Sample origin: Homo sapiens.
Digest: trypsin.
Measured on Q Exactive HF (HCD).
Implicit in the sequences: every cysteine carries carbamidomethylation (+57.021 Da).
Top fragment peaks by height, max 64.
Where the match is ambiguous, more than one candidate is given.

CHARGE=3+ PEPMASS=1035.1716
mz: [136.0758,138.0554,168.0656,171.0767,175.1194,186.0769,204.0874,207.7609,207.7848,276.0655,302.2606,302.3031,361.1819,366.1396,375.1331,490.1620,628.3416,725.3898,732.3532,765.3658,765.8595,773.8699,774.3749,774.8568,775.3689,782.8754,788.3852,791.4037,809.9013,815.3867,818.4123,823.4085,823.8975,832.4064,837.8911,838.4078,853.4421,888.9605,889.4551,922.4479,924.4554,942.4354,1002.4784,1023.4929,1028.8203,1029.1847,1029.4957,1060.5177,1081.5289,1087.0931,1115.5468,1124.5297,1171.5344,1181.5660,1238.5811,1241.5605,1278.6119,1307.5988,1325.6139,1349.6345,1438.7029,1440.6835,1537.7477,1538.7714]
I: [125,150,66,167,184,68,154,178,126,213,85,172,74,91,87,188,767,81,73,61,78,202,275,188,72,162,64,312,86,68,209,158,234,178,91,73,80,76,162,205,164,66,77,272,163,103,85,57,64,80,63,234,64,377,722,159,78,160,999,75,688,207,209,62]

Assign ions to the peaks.
* 136.0758 = Imm-Y
* 175.1194 = y(1)+
* 276.0655 = b(2)+
* 361.1819 = y(3)+
* 375.1331 = b(3)+
* 490.1620 = b(4)+
* 628.3416 = y(6)+
* 732.3532 = b(12)++
* 773.8699 = b(13)-H2O++
* 774.3749 = y(7)-NH3+
* 782.8754 = b(13)++
* 791.4037 = y(7)+
* 823.4085 = b(14)-H2O++
* 823.8975 = b(14)-NH3++
* 832.4064 = b(14)++
* 888.9605 = b(15)++
* 889.4551 = b(15)++ isotope
* 1002.4784 = b(8)+
* 1029.4957 = precursor-NH3+++
* 1115.5468 = b(9)+
* 1238.5811 = b(22)++
* 1278.6119 = b(10)+
* 1349.6345 = b(11)+
* 1440.6835 = y(14)+

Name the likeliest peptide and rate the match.
CDVDIRKDLYANTVLSGGSTM(+15.99)YPGIADR
Certainty: 90%

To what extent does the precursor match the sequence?
The error is +5.8 ppm relative to the theoretical m/z of 1035.1656.